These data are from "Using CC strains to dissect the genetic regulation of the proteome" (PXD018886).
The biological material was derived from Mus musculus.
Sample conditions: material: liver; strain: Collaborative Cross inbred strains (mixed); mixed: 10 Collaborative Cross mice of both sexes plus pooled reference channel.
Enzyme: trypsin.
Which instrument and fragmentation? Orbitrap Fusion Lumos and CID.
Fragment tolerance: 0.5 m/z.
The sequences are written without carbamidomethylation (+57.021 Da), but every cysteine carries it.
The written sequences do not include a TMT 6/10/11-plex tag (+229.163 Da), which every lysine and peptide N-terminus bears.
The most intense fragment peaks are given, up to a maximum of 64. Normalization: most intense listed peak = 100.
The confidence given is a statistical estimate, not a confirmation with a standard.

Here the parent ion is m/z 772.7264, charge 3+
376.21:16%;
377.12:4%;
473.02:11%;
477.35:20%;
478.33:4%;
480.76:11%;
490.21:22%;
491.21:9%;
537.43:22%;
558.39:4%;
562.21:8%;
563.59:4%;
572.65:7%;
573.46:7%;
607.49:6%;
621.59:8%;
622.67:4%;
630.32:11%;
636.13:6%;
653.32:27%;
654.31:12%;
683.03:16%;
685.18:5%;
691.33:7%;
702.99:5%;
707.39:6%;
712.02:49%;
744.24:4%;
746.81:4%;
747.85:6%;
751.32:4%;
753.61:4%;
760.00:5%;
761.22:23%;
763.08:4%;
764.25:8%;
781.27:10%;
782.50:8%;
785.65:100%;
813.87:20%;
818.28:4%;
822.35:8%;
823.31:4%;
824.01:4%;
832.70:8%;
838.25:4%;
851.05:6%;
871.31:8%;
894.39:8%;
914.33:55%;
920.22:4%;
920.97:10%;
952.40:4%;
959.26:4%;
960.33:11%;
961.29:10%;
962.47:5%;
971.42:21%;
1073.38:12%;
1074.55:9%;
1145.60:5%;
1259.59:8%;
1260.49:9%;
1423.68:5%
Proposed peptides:
#1 YEYSMGLADYLQYNK [high, 99%]
PTMs: only the fixed ones | Molecular formula: C101[13C]8H160N20[15N]2O31S | Mass error: +1.0 ppm | Bond coverage: 11 of 14 | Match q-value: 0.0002 | Species: Mus musculus | Neutral mass: 2315.157 Da | Order taken from the database: Y1-Y3, S4-M5
Ions assigned:
* 376.21 = y1 +K
* 490.21 = y2 +N
* 653.32 = y3 +Y
* 781.27 = y4 +Q
* 894.39 = y5 +L
* 707.39 = y10^2
* 685.18 = b3 +YEY
* 960.33 = b6 +SMG
* 480.76 = b6^2
* 1073.38 = b7 +L
* 537.43 = b7^2
* 572.65 = b8^2 +A
* 1259.59 = b9 +D
* 630.32 = b9^2
* 712.02 = b10^2 +Y
* 914.33 = b13^2 +LQY
* 971.42 = b14^2 +N
* 744.24 = a4
* 377.12 = y1 isotope
* 491.21 = y2 isotope
* 654.31 = y3 isotope
* 1074.55 = b7 isotope